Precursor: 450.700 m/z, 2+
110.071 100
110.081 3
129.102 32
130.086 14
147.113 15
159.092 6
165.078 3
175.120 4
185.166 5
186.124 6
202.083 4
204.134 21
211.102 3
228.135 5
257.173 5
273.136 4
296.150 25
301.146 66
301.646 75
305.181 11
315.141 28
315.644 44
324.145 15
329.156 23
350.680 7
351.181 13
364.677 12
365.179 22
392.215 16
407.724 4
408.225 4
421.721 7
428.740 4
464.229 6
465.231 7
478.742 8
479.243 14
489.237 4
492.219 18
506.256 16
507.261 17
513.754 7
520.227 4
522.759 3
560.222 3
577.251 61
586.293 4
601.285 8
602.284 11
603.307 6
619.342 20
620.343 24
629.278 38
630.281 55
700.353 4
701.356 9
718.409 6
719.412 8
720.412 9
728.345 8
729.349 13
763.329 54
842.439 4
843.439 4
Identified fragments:
- 175.120: y1 +R
- 520.227: y5
- 577.251: y6 +G
- 763.329: y7 +W
- 324.145: b2 +HW
- 560.222: y6-NH3
- 296.150: a2
- 110.071: Imm-H
- 159.092: Imm-W
Assignment: HWGAGNCR, 98%
PTMs: none
Elemental formula: C37H53N15O10S
Calculated monoisotopic mass: 899.3821 Da
Bonds covered: 4 of 7
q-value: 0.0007
Protein match: exo-alpha-sialidase (Amuc_0625, B2UPI5)
Species: Akkermansia muciniphila
Measured neutral mass: 899.385 Da
Residues whose order the peaks leave open: A4-C7
Likely interfering peptide: GRDYHVINSTGK, charge 3, m/z 449.56; its peaks: y1 147.113, y2 204.134, y3 305.181, b3 329.156, y4 392.215, b4 492.219, y5 506.256, y6 619.342, b5 629.278, y7 718.409, b6 728.345

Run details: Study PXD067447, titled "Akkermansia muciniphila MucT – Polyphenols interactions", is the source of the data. Sampled organism(s): Akkermansia muciniphila ATCC BAA-835. Experimental condition: strain: MucT (ATCC BAA-835); material: cells; medium: basal medium; treatment: vehicle control; time: 21 h. Proteolysis was carried out with trypsin. Acquisition: HCD on Orbitrap Exploris 480.